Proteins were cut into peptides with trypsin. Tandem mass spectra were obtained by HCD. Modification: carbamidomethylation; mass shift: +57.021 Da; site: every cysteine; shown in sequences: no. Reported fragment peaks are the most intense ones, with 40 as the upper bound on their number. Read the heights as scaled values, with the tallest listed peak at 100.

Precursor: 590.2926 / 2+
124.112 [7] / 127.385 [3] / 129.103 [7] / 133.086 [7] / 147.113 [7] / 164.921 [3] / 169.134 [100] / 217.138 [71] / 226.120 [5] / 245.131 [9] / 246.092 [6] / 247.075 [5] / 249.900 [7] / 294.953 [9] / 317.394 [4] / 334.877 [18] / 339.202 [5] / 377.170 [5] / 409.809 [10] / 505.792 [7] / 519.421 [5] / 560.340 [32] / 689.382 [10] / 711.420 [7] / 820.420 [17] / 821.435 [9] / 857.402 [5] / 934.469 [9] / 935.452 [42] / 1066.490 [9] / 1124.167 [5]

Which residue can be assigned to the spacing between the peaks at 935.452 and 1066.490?
Peak-to-peak difference 131.038; matches methionine (M), residue mass 131.040.

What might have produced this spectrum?
IMN[+0.9840]MEAGTLAK, probability 99%

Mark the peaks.
147.113 -> y1, 560.340 -> y6, 689.382 -> y7, 820.420 -> y8, 935.452 -> y9, 1066.490 -> y10, 245.131 -> b2, 129.103 -> y1-H2O, 217.138 -> a2, 247.075 -> internal-MN[+0.9840]

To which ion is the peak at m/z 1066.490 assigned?
The ion at m/z 1066.490 is y10, corresponding to the last 10 residues (MNMEAGTLAK), charge 1+.

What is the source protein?
Medium-chain acyl-CoA ligase ACSF2, mitochondrial (ACSF2, Q96CM8), residues 444 to 454.

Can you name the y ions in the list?
y1, y6, y7, y8, y9 and y10.

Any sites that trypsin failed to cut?
There are none.